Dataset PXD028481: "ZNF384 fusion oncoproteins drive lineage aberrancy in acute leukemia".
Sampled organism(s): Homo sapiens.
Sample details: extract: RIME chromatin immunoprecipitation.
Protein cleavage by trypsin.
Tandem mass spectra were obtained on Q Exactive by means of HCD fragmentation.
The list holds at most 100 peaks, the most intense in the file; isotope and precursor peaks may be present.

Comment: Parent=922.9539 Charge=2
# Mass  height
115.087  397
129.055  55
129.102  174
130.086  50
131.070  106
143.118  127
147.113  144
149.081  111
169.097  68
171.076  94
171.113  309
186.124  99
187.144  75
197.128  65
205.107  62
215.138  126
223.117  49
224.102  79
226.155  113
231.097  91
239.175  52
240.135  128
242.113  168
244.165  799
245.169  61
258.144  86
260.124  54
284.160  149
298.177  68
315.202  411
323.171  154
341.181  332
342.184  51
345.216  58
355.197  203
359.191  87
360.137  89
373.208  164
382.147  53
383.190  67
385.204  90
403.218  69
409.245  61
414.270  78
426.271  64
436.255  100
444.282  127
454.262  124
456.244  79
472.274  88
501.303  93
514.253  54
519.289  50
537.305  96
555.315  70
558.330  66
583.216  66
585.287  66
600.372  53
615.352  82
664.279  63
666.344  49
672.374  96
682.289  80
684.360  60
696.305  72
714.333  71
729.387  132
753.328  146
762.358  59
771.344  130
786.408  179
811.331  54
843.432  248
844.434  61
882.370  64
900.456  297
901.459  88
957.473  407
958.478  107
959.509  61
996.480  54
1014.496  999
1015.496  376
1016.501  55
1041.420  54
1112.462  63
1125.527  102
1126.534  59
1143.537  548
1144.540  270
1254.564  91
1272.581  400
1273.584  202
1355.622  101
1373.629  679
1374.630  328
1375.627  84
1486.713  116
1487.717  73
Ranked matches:
- VASTLTEEGGGGGGGGGSVAPK, probability 99%
Chemical formula: C75H125N23O31; Theoretical neutral mass: 1843.8912 Da; Backbone bonds with an ion: 18 of 21; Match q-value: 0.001; Protein match: Zinc finger protein 384 (ZNF384, Q8TF68); Residues: 168-189; Protein's organism: Homo sapiens
Peak assignments: 129.10 -> y1-18 | 130.09 -> y1-17 | 143.12 -> a2 | 147.11 -> y1 | 169.10 -> int. AP | 171.11 -> b2 | 187.14 -> int. TL-28 | 197.13 -> int. TL-18 | 215.14 -> int. TL | 226.16 -> y2-18 | 231.10 -> int. TE | 240.14 -> b3-18 | 242.11 -> int. AST-18 | 244.17 -> y2 | 245.17 -> y2 13C | 258.14 -> b3 | 260.12 -> int. AST | 298.18 -> y3-17 | 315.20 -> y3 | 341.18 -> b4-18 | 342.18 -> b4-18 13C | 355.20 -> int. SVAP | 359.19 -> b4 | 360.14 -> int. TEE | 373.21 -> int. ASTL | 403.22 -> int. STLT | 414.27 -> y4 | 444.28 -> a5 | 454.26 -> b5-18 | 472.27 -> b5 | 501.30 -> y5 | 555.32 -> b6-18 | 615.35 -> y7 | 684.36 -> b7-18 | 729.39 -> y9 | 786.41 -> y10 | 843.43 -> y11 | 844.43 -> y11 13C | 900.46 -> y12 | 901.46 -> y12 13C | 957.47 -> y13 | 958.48 -> y13 13C | 996.48 -> y14-18 | 1014.50 -> y14 | 1015.50 -> y14 13C | 1016.50 -> y14 13C2 | 1125.53 -> y15-18 | 1126.53 -> y15-18 13C | 1143.54 -> y15 | 1144.54 -> y15 13C | 1254.56 -> y16-18 | 1272.58 -> y16 | 1273.58 -> y16 13C | 1355.62 -> y17-18 | 1373.63 -> y17 | 1374.63 -> y17 13C | 1375.63 -> y17 13C2 | 1486.71 -> y18 | 1487.72 -> y18 13C